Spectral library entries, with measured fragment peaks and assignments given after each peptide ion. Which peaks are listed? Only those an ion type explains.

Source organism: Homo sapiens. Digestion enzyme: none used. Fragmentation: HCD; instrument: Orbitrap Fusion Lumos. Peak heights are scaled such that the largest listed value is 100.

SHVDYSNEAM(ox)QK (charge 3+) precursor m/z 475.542
110.071|23 (Imm-H)
129.102|76 (y1-18)
136.076|91 (Imm-Y)
147.113|16 (y1)
225.098|81 (b2)
257.160|13 (y2-18)
258.145|15 (y2-17)
275.171|14 (y2)
324.167|42 (b3)
358.210|14 (y3-64)
422.207|59 (y3)
429.246|22 (y4-64)
439.194|100 (b4)
493.244|79 (y4)
558.289|18 (y5-64)
574.263|31 (a5)
602.259|67 (b5)
604.275|12 (y5-18)
622.287|44 (y5)
671.280|27 (b6-18)
689.289|19 (b6)
719.303|16 (y6-17)
736.328|24 (y6)
803.328|18 (b7)
Match confidence: 99%